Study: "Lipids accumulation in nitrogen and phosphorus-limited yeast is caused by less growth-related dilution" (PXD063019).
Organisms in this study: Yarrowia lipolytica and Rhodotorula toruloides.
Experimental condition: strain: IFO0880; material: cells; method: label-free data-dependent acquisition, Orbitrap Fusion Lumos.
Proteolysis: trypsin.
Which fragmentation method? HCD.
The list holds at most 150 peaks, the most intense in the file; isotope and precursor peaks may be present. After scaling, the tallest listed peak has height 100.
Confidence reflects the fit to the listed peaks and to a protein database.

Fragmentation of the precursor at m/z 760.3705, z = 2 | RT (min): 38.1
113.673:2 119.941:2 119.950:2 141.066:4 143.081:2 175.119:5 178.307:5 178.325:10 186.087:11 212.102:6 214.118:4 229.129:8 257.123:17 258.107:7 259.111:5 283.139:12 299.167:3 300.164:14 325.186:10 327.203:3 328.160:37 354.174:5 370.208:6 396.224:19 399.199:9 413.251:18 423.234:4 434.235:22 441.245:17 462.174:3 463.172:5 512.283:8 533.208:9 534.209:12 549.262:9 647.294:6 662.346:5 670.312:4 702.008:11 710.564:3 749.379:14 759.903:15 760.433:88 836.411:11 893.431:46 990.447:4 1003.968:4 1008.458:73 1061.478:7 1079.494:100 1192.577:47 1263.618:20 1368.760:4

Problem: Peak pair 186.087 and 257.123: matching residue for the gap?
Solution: Observed 71.036, residue mass 71.037, matched to alanine (A).

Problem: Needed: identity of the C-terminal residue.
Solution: R = arginine.

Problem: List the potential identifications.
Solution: GGAAALADGSSIDGTTR - firm

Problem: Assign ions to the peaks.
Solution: 143.081 -> int(AA) | 175.119 -> y1 | 186.087 -> b3 | 214.118 -> int(AAA) | 229.129 -> a4 | 257.123 -> b4 | 300.164 -> a5 | 327.203 -> int(AAAL) | 328.160 -> b5 | 413.251 -> a6 | 423.234 -> b6-18 | 434.235 -> y4 | 441.245 -> b6 | 512.283 -> b7 | 549.262 -> y5 | 662.346 -> y6 | 749.379 -> y7 | 836.411 -> y8 | 893.431 -> y9 | 990.447 -> y10-18 | 1008.458 -> y10 | 1061.478 -> y11-18 | 1079.494 -> y11 | 1192.577 -> y12 | 1263.618 -> y13

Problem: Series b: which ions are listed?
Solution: b3, b4, b5, b6 and b7.